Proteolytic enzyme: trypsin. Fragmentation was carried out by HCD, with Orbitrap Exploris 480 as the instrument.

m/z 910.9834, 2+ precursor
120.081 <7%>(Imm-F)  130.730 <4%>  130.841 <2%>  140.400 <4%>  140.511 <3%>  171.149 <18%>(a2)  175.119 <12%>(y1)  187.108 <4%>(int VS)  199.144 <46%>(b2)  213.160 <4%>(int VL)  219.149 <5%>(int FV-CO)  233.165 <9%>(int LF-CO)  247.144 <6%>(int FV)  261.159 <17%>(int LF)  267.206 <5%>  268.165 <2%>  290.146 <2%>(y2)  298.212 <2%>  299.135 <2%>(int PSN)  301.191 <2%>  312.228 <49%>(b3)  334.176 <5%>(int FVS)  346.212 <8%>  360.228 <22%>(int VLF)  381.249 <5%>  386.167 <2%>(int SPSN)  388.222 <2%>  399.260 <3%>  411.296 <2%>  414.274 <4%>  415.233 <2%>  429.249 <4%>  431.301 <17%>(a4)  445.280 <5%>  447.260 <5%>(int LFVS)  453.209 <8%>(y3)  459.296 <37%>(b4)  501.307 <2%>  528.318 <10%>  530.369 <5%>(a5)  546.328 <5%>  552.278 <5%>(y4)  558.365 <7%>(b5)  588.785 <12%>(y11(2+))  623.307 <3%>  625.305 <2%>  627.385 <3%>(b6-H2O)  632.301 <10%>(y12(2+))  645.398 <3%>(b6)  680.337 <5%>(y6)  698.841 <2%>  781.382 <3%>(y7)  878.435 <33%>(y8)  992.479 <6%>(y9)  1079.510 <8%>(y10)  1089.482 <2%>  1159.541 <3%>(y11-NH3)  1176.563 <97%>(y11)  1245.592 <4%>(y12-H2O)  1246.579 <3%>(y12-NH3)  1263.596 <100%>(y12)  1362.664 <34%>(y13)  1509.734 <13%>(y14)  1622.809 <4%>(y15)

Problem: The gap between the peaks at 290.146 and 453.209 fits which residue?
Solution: The step is 163.063; tyrosine (Y) has residue mass 163.063 and matches it.

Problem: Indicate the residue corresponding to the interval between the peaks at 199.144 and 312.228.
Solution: The spacing of 113.084 matches leucine or isoleucine (L/I), whose residue mass is 113.084.

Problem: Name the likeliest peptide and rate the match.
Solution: VVLFVSPSNPTGAVYDR (prob. 99%)

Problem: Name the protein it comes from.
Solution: Aminotransferase (ScoT_40370, A0AA37C1Z2, Streptomyces albidoflavus), residues 176 to 192; it is shared, with other genes numbering 2.